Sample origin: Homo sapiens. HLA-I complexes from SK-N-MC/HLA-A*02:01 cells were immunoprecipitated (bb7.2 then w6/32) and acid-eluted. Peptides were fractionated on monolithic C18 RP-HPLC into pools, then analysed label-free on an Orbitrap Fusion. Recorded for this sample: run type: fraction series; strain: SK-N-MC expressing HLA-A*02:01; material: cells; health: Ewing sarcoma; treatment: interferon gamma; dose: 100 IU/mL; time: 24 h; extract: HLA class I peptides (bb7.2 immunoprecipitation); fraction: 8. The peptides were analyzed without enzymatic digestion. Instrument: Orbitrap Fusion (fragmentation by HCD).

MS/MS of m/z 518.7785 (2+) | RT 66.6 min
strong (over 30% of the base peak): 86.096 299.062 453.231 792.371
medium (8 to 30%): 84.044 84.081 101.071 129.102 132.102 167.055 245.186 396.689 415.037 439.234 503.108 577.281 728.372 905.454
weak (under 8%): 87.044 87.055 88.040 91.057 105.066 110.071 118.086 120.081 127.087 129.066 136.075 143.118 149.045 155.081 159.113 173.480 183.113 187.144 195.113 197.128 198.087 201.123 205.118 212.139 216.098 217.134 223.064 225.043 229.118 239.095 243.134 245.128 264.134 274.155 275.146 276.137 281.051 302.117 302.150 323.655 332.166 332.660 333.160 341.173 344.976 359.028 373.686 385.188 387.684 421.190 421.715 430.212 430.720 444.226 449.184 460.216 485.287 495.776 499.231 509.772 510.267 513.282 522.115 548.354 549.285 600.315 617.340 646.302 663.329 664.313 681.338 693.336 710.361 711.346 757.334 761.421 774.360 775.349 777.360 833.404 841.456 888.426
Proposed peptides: {"KM[Oxidation]GPFSQIL": "99%"}
Elemental formula: C47H77N11O13S | Error: +0.1 ppm | Bonds covered: 7 of 8 | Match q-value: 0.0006 | Organism: Homo sapiens
Annotation:
m/z 84.044: Imm-Q-NH3
m/z 84.081: Imm-K-NH3
m/z 86.096: Imm-L/I
m/z 101.071: Imm-Q
m/z 120.081: Imm-F
m/z 127.087: int GP-CO
m/z 132.102: y1
m/z 155.081: int GP
m/z 198.087: int SQ-H2O
m/z 212.139: b2-CH4SO
m/z 216.098: int SQ
m/z 217.134: int PF-CO
m/z 245.128: int PF
m/z 245.186: y2
m/z 276.137: b2
m/z 302.117: int M[Oxidation]GP
m/z 302.150: int GPF
m/z 323.655: b6-H2O++
m/z 332.660: b6++
m/z 333.160: b3
m/z 387.684: b7-H2O++
m/z 396.689: b7++
m/z 430.212: b4
m/z 444.226: b8-H2O++
m/z 449.184: int M[Oxidation]GPF
m/z 453.231: b8++
m/z 460.216: int PFSQ
m/z 509.772: prec-H2O++
m/z 510.267: prec-NH3++
m/z 513.282: b5-CH4SO
m/z 549.285: a5
m/z 577.281: b5
m/z 600.315: b6-CH4SO
m/z 646.302: b6-H2O
m/z 664.313: b6
m/z 728.372: b7-CH4SO
m/z 761.421: y7
m/z 774.360: b7-H2O
m/z 775.349: b7-NH3
m/z 792.371: b7
m/z 841.456: b8-CH4SO
m/z 888.426: b8-NH3
m/z 905.454: b8